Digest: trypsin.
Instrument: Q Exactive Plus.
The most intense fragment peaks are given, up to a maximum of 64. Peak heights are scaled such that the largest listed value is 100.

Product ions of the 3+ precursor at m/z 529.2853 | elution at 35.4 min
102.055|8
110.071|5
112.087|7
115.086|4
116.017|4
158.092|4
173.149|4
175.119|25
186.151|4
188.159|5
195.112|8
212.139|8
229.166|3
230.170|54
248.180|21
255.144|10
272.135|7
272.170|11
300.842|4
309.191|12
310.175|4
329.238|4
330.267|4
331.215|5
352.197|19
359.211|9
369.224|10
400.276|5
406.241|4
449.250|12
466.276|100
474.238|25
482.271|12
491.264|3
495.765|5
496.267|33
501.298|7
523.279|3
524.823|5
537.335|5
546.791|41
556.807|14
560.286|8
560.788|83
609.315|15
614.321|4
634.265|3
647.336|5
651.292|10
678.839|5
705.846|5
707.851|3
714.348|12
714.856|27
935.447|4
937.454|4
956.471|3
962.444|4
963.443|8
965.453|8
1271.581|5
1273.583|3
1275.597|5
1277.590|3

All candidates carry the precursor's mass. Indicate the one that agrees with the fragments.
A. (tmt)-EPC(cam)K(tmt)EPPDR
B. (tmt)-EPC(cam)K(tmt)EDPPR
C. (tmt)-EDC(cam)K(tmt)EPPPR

Option C: (tmt)-EDC(cam)K(tmt)EPPPR. How many b and y ions does each candidate match? 3 for A, 6 for B and 12 for C.

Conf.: 0.99
Peaks accounted for: immonium E = 102.06; immonium R-NH3 = 112.09; y1-NH3 = 158.09; y1 = 175.12; internal-PP = 195.11; cleaved tag = 230.17; y2-NH3 = 255.14; y2 = 272.17; a1 = 331.22; y3-NH3 = 352.20; b1 = 359.21; y3 = 369.22; y4-NH3 = 449.25; y4 = 466.28; b2 = 474.24; b4++ = 496.27; parent-H2O+++ = 523.28; y7++ = 556.81; b5++ = 560.79; b6++ = 609.32; y8++ = 614.32; b3 = 634.27; internal-C(cam)K(tmt)E = 647.34